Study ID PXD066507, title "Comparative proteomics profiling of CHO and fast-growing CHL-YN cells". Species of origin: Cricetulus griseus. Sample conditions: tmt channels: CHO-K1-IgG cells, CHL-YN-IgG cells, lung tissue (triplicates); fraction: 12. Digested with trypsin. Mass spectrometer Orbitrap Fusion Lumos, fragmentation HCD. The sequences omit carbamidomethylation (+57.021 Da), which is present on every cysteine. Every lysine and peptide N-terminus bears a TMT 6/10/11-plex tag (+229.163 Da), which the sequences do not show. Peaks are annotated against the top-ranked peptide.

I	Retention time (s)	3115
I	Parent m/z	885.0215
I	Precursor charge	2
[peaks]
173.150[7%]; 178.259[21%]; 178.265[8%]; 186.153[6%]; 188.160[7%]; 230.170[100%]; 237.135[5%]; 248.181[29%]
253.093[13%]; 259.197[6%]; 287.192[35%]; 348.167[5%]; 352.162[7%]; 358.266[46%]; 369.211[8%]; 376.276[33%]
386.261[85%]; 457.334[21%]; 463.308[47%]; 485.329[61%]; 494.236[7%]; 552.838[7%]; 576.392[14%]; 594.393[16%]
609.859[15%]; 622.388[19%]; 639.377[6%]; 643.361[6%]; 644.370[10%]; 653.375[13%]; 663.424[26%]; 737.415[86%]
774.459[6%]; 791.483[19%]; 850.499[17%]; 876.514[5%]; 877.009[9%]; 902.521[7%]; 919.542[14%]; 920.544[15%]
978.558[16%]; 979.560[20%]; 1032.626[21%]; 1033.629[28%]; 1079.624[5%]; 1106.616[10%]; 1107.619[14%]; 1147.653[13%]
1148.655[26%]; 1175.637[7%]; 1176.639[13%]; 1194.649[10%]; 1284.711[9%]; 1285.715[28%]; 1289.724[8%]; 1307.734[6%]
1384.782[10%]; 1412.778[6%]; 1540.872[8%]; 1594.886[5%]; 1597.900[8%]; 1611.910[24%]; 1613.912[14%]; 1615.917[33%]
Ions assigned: 230.170 [whole tag]; 237.135 [int(VH)]; 253.093 [int(HD)]; 259.197 [a1]; 287.192 [b1]; 352.162 [int(VHD)]; 358.266 [a2]; 376.276 [y1]; 386.261 [b2]; 457.334 [a3]; 463.308 [y2]; 485.329 [b3]; 494.236 [int(HDLQ)]; 576.392 [y3]; 594.393 [a4]; 622.388 [b4]; 663.424 [y4]; 737.415 [b5]; 774.459 [y5-NH3]; 791.483 [y5]; 850.499 [b6]; 876.514 [p-NH3 2+]; 877.009 [p-NH3 2+ M+1]; 902.521 [y6-NH3]; 919.542 [y6]; 920.544 [y6 M+1]; 978.558 [b7]; 1032.626 [y7]; 1106.616 [b8]; 1147.653 [y8]; 1175.637 [b9-H2O]; 1284.711 [y9]
Peptide: GVVHDLQQSISK - 99%
Modified residues: only the fixed ones
Chemical formula: C72[13C]8H135N19[15N]2O23
Calculated monoisotopic mass: 1768.0249 Da
Mass error: +2.0 ppm
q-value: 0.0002